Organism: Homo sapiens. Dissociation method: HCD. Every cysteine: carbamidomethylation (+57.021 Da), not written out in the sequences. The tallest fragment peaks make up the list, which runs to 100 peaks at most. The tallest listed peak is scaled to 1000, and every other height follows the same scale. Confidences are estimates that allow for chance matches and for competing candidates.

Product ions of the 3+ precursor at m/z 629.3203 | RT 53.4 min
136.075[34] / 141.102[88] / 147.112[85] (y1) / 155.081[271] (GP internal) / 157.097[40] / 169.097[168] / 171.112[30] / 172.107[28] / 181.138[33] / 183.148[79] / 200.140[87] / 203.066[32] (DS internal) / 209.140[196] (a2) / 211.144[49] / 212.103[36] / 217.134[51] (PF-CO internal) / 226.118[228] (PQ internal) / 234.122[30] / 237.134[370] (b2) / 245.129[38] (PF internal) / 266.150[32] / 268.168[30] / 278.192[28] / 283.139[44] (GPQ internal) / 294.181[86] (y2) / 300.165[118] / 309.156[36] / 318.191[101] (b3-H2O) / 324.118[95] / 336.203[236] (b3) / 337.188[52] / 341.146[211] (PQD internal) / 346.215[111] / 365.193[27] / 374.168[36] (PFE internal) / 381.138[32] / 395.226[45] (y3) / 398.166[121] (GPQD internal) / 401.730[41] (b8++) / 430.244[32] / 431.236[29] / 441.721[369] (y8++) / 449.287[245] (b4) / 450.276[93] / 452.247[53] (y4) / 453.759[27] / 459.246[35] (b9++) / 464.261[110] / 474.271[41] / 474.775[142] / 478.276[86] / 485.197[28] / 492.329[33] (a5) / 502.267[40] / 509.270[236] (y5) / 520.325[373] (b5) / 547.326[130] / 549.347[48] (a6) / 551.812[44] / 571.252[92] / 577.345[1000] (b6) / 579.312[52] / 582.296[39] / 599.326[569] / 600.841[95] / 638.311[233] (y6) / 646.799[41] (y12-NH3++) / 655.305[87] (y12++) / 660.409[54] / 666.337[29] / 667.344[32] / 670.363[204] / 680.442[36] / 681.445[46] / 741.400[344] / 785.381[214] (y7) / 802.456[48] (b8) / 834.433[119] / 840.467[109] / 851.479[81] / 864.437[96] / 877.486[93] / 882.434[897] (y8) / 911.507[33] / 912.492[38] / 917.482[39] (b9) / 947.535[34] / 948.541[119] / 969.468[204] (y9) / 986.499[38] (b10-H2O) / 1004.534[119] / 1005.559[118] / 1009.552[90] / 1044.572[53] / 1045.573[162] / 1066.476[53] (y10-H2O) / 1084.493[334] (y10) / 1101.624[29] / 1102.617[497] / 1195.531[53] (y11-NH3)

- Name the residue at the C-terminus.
  Residue: lysine (K).

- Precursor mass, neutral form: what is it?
  The m/z less the proton mass (1.00728), all multiplied by 3, is 1884.939 Da.

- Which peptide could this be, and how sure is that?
  HVVIAGPQDSPFEGGTFK, 99%

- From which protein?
  Ubiquitin-conjugating enzyme E2 N (UBE2N, P61088), residues 36 to 53.